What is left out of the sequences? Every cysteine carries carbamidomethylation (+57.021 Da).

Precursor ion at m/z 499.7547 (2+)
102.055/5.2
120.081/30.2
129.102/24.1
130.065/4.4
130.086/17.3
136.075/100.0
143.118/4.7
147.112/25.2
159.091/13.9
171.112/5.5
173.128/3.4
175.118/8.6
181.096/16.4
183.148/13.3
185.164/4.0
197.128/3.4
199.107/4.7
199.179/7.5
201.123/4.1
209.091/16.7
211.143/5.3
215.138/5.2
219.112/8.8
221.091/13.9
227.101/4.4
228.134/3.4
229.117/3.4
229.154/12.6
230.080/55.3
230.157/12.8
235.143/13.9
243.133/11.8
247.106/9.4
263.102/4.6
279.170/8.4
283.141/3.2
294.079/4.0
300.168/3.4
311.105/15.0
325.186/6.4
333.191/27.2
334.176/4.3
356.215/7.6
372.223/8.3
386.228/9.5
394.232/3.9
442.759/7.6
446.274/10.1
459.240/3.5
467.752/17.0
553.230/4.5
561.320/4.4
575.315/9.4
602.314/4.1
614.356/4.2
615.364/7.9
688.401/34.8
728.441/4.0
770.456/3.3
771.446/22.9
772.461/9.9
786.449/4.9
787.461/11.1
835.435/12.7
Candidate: YM(ox)IEIWK
ID confidence: 99%
Elemental formula: C48H71N9O12S | Precursor error: +0.6 ppm | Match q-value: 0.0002 | Protein match: tyrosine--tRNA ligase (AXG93_146s1450, A0A176W7M9) | Measured neutral mass: 997.495 Da | Residues the ladder does not order: none
Annotated peaks:
147.112  y1
333.191  y2
446.274  y3
575.315  y4
688.401  y5
835.435  y6
311.105  b2
553.230  b4
129.102  y1-H2O
130.086  y1-NH3
247.106  b2-CH4SO
602.314  b5-CH4SO
467.752  prec-CH4SO++
356.215  internal IEI
102.055  immonium E
136.075  immonium Y
159.091  immonium W

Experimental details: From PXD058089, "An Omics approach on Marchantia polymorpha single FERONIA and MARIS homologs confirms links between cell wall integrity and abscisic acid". The origin of the sample is Marchantia polymorpha. Conditions of this sample: run type: fraction series; material: thallus with rhizoids; pooled conditions: Tak-1, Tak-2, Mpfer-1, Mpmri-1; extract: strong cation exchange fractionation; fraction: SCX fraction 7. The sample was digested using trypsin. MS instrument: Q Exactive Plus | fragmentation: HCD.